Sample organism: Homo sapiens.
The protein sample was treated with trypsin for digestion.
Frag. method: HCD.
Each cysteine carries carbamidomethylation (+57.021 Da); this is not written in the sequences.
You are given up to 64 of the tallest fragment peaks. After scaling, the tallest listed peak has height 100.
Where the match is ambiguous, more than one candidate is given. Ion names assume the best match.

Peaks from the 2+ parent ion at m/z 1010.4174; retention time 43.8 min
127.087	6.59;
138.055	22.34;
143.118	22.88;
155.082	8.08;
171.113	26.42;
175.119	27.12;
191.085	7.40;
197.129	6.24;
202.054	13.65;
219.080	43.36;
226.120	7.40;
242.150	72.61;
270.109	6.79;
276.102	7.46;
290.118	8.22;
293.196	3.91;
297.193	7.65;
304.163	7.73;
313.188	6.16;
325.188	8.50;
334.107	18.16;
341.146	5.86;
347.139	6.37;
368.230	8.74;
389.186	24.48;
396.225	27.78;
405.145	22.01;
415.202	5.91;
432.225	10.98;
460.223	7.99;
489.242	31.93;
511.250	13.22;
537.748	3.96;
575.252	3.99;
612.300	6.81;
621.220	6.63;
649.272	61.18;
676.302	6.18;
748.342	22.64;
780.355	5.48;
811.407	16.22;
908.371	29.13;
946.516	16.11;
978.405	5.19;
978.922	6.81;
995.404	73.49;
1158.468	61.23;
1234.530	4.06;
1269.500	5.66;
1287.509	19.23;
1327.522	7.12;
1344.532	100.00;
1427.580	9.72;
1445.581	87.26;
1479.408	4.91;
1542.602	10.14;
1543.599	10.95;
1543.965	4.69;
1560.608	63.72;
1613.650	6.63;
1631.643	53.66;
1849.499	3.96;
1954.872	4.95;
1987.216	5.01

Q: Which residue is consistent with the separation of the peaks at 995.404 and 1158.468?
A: For a gap of 163.064, the match is tyrosine (Y), with residue mass 163.063.

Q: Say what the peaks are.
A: a2 143.118; b2 171.113; y1 175.119; int(AM(ox)-CO) 191.085; int(AM(ox)) 219.080; b3 242.150; int(AM(ox)A) 290.118; y2 304.163; b4-CH4SO 325.188; int(M(ox)AD) 334.107; int(SCV) 347.139; b4 389.186; b5-CH4SO 396.225; int(AM(ox)AD) 405.145; y3 432.225; b5 460.223; y4 489.242; b6-CH4SO 511.250; b6 575.252; b7-CH4SO 612.300; y5 649.272; b7 676.302; y6 748.342; y7 908.371; y8 995.404; y9 1158.468; y10-H2O 1269.500; y10 1287.509; y11 1344.532; y12-H2O 1427.580; y12 1445.581; y13-H2O 1542.602; y13-H2O iso1 1543.599; y13 1560.608; y14 1631.643

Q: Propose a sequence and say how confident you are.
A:
* GLAM(ox)ADTGEYSCVCGQER	0.99